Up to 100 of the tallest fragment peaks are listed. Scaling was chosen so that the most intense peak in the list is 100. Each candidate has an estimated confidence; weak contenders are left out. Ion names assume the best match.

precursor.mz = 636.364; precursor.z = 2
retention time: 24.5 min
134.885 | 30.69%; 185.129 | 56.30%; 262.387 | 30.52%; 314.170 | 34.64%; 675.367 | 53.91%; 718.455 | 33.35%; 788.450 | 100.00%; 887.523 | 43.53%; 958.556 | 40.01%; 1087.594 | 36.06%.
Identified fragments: {"675.367": "y6", "788.450": "y7 +I", "887.523": "y8 +V", "958.556": "y9 +A", "1087.594": "y10 +E", "185.129": "b2 +LA", "314.170": "b3 +E"}
Candidate: LAEAVIETIGQK (confidence 0.90)
Chemical formula: C56H98N14O19
Explained intensity: 79%
Bonds covered: 5 of 11
Source protein: Class II aldolase/adducin family protein (CPZ25_015175, A0A4P9CCZ1)
Taxon: Eubacterium maltosivorans

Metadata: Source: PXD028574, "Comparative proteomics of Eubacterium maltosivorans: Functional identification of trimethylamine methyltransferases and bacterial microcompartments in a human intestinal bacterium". Organism(s): Eubacterium maltosivorans. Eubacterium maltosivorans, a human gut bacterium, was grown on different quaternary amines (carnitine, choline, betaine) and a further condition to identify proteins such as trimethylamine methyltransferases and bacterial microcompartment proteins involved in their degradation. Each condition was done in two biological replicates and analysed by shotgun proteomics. Conditions of this sample: material: cells; medium: basal medium with 2.5 g/L peptone and 2.5 g/L yeast extract; treatment: betaine; dose: 20 mM; time: late exponential phase. Digestion of the proteins employed trypsin. Fragmentation by HCD; spectra measured on Orbitrap Exploris 480.